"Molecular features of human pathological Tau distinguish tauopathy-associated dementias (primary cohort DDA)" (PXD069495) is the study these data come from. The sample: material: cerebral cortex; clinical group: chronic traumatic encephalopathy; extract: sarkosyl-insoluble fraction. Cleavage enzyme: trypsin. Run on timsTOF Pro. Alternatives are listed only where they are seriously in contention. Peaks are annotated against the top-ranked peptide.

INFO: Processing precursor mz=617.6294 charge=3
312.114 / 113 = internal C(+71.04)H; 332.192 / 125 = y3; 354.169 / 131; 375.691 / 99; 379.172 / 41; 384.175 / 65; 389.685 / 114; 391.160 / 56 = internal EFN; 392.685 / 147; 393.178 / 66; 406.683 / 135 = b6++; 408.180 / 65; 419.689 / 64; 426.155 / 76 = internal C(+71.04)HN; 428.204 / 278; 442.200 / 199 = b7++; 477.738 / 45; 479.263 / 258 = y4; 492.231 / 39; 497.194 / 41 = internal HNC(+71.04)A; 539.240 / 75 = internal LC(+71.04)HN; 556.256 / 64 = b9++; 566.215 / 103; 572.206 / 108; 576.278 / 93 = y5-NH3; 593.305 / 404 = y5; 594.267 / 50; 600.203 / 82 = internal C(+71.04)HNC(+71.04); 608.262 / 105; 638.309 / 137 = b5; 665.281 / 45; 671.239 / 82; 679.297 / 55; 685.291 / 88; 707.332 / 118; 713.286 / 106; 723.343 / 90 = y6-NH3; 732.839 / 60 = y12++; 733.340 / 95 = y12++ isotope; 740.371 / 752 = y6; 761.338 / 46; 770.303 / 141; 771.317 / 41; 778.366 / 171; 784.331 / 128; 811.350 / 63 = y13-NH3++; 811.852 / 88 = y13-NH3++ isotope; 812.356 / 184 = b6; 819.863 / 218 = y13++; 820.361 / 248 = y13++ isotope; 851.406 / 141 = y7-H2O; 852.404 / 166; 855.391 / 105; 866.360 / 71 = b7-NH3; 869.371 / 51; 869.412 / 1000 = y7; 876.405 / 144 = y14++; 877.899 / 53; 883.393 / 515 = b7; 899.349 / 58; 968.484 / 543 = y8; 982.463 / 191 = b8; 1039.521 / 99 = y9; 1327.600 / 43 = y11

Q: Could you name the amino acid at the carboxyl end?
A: The residue is lysine (K).

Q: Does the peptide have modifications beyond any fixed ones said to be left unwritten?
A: Yes. To report: propionamide on C3 and propionamide on C6.

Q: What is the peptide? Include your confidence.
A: {"VLC(+71.04)HNC(+71.04)AVEFNFGQK": 0.99}

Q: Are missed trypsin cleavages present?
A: Zero.

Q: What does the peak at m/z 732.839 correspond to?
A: Ion y12++ is the peak at m/z 732.839: the last 12 residues (HNCAVEFNFGQK), charge 2+.

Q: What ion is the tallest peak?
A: m/z 869.412 corresponds to y7, i.e. the last 7 residues (EFNFGQK), charge 1+.

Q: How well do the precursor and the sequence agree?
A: Theory gives m/z 617.6274; the error is then +3.2 ppm.